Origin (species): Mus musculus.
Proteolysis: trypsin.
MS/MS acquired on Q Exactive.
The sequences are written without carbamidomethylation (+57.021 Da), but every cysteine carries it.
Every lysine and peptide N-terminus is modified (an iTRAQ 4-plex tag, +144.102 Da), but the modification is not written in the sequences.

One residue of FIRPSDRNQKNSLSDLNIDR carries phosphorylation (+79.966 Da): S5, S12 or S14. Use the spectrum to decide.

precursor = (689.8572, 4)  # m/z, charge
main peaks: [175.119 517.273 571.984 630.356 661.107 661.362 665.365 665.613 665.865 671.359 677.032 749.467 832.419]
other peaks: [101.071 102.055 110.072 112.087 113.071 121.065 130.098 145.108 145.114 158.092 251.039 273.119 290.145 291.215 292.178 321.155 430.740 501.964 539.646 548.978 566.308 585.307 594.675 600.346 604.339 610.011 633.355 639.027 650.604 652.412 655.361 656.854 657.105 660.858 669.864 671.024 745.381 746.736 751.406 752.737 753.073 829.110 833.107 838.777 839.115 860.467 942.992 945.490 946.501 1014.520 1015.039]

The modification must be on S12, not on S14, to fit y7 at 832.419 and y8 at 945.490. Ion(s) b6^2 at 430.740, b11^3 at 548.978 and b6 at 860.467: match for S12, no match for S5. The position is S12, as in FIRPSDRNQKNS(ph)LSDLNIDR.

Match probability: 0.98
Peak annotations: 101.071 is immonium Q, 112.087 is immonium R-NH3, 145.108 is intact tag, 158.092 is y1-NH3, 175.119 is y1, 273.119 is y2-NH3, 290.145 is y2, 292.178 is b1, 430.740 is b6^2, 517.273 is y4, 548.978 is b11^3, 630.356 is y5, 665.365 is precursor-H3PO4^4, 665.613 is precursor-H3PO4^4 13C, 665.865 is precursor-H3PO4^4 13C2, 745.381 is y6, 832.419 is y7, 860.467 is b6, 945.490 is y8, 946.501 is y8 13C, 1014.520 is y9-H3PO4, 1015.039 is b15-H3PO4^2